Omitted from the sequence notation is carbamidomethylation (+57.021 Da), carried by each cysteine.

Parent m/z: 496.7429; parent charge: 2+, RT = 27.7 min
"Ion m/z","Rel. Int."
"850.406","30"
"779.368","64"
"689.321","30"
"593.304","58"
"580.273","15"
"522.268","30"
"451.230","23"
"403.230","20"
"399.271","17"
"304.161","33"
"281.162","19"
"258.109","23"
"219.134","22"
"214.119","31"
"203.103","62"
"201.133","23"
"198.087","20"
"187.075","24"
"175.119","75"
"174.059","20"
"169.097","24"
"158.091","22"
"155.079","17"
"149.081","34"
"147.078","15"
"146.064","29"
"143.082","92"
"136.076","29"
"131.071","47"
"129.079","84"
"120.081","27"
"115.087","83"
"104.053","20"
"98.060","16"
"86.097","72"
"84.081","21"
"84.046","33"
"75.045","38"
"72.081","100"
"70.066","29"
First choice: AAAGEAAFER, almost certain
Modified residues: none; Precursor mass error: -1.1 ppm; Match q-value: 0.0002; Observed mass: 991.471 Da
Peak annotations: immonium E-18 = 84.046, a2 = 115.087, immonium F = 120.081, b2 = 143.082, y1-17 = 158.091, y1 = 175.119, b3 = 214.119, internal AGE = 258.109, y2 = 304.161, y3 = 451.230, y4 = 522.268, y5 = 593.304, b8 = 689.321, y7 = 779.368, y8 = 850.406

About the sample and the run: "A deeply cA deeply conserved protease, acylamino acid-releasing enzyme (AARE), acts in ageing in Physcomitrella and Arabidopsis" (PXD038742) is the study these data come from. Experimental condition: organism: Physcomitrella patens. The protease used was trypsin. Measured on Q Exactive.